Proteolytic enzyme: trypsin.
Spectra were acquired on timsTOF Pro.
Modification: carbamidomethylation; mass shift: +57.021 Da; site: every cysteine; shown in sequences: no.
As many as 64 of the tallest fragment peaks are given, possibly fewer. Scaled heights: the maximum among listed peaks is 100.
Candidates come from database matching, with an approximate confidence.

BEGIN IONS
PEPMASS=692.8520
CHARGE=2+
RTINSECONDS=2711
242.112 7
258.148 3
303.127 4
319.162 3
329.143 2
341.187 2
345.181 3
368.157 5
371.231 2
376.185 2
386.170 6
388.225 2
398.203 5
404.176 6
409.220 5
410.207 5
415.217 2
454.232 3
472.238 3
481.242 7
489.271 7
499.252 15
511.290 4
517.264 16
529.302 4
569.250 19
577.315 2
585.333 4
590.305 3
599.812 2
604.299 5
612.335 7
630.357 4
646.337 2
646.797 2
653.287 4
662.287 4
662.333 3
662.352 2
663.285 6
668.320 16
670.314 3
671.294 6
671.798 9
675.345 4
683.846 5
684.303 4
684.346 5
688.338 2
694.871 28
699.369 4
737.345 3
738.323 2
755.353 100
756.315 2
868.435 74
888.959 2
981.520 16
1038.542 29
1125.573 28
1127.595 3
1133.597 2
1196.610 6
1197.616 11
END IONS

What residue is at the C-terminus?
Arginine (R).

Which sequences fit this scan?
TSASGLISVCYAR
Est. probability: 99%

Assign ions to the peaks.
409.220  y3
569.250  y4
668.320  y5
755.353  y6
868.435  y7
981.520  y8
1038.542  y9
1125.573  y10
1196.610  y11
404.176  b5
517.264  b6
737.345  y6-H2O
738.323  y6-NH3
242.112  b3-H2O
329.143  b4-H2O
386.170  b5-H2O
499.252  b6-H2O
612.335  b7-H2O
699.369  b8-H2O
376.185  a5
489.271  a6
683.846  precursor-H2O++
258.148  int SGL
371.231  int SGLI
684.346  precursor-H2O++ isotope

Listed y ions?
y3, y4, y5, y6, y7, y8, y9, y10 and y11.

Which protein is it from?
Protein HGH1 homolog (EDS130_LOCUS12961, A0A814E6G1, Adineta ricciae), residues 147 to 159; it is shared, with other genes numbering 13.

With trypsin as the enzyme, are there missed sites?
Zero missed sites.

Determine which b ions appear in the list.
b5 and b6.